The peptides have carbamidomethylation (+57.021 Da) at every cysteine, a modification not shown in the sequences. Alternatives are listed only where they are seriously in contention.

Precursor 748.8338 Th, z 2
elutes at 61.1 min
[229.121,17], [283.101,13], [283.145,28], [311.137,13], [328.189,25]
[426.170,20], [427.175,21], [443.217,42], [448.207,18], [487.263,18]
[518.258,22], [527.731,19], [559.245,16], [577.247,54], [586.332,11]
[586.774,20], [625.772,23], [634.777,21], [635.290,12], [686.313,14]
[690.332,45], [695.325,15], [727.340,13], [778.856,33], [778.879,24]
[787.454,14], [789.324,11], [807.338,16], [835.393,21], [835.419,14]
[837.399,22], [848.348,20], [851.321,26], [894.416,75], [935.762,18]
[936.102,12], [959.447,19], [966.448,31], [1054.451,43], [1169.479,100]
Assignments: b2 (229.12) | b3 (328.19) | b4 (443.22) | y4 (448.21) | y9 2+ (527.73) | y5-H2O (559.25) | y5 (577.25) | y11-H2O 2+ (625.77) | y11 2+ (634.78) | y6 (690.33) | b7-H2O (789.32) | b7 (807.34) | y7 (837.40) | y8 (894.42) | y9 (1054.45) | y10 (1169.48)
Call: DLVDCGFIEEN(deam)GK, fairly confident, 95%
Modified residues: deamidation on N11
Monoisotopic mass: 1495.6501 Da
Error: +2.0 ppm
Intensity explained: 55%
Bond coverage: 8 of 12
Residues the ladder does not order: D1-L2, E10-K13

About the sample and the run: In terms of species, the sample is from Adineta vaga. Sample conditions: material: whole animal soluble protein extract. Protease used: trypsin. Acquired on timsTOF Pro.